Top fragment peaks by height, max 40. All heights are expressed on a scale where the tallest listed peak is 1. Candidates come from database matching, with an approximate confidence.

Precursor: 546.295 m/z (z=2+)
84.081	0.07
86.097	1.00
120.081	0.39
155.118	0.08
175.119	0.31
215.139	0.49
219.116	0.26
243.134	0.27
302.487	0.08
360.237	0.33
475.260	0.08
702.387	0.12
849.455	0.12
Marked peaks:
175.119: y1
360.237: y3
475.260: y4
702.387: y7
849.455: y8
243.134: b2
215.139: a2
84.081: Imm-K-NH3
86.097: Imm-L/I
120.081: Imm-F
Rank 1: LEFGVADGKR (99%)
Modifications: none
Matched intensity: 88%
Bond coverage: 5 of 9
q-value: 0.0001
Observed mass: 1090.575 Da

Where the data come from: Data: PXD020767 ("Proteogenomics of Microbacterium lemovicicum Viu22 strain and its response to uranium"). Origin (species): Microbacterium sp. LEw-1055. Shotgun proteomics of the bacterium Microbacterium lemovicicum Viu22 exposed to 10 µM uranyl nitrate versus an untreated control, sampled at 30 min, 4 h and 24 h. Proteins were identified against a database derived from the strain's complete genome. Sample conditions: strain: Viu22. Digest: trypsin. Instrument | Q Exactive HF.